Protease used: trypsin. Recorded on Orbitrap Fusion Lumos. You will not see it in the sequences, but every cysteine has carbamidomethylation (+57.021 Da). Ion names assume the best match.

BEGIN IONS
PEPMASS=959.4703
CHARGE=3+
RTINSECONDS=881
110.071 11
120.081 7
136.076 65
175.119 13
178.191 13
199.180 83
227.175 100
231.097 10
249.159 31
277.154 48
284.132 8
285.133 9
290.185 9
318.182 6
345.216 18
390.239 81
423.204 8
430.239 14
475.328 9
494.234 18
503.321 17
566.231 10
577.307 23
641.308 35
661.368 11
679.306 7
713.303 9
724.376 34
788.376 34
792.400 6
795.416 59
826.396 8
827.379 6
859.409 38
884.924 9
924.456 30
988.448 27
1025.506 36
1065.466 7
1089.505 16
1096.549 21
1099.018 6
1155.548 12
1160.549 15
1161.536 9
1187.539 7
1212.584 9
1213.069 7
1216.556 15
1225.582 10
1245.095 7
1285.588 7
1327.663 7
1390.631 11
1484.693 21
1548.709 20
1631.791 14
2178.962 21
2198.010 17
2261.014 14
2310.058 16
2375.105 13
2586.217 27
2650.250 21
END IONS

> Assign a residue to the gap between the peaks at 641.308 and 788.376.
The interval measures 147.068 and matches phenylalanine (F), residue mass 147.068.

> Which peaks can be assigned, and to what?
| m/z | ion |
|---|---|
| 227.175 | b2 |
| 199.180 | a2 |
| 390.239 | b3 |
| 136.076 | immonium Y |
| 795.416 | y7-CH4SO |
| 277.154 | LY internal |
| 859.409 | y7 |
| 1025.506 | y9-CH4SO |
| 641.308 | y5 |
| 724.376 | y6-CH4SO |
| 788.376 | y6 |
| 249.159 | LY-CO internal |
| 924.456 | y8-CH4SO |
| 2586.217 | y23-CH4SO |
| 988.448 | y8 |
| 577.307 | y5-CH4SO |
| 2650.250 | y23 |
| 1484.693 | y14-CH4SO |
| 1096.549 | y10-CH4SO |
| 1548.709 | y14 |
| 494.234 | y4 |
| 503.321 | b4 |
| 1089.505 | y9 |
| 1160.549 | y10 |
| 430.239 | y4-CH4SO |
| 2261.014 | y20 |
| 175.119 | y1 |
| 1155.548 | y21-CH4SO^2 |
| 1390.631 | y12 |
| 110.071 | immonium H |
| 231.097 | TE internal |
| 1225.582 | y11-CH4SO |
| 285.133 | HF internal |
| 475.328 | a4 |
| 423.204 | y3 |
| 1187.539 | y21^2 |
| 120.081 | immonium F |
| 1065.466 | y19-NH3^2 |

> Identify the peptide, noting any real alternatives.
1. ILYLLNQGEHFGTTEATEAFFAM[Oxidation]TR, probability 99%

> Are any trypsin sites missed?
Count: 0.

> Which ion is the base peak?
That peak, m/z 227.175, is b2: the first 2 residues (IL), charge 1+.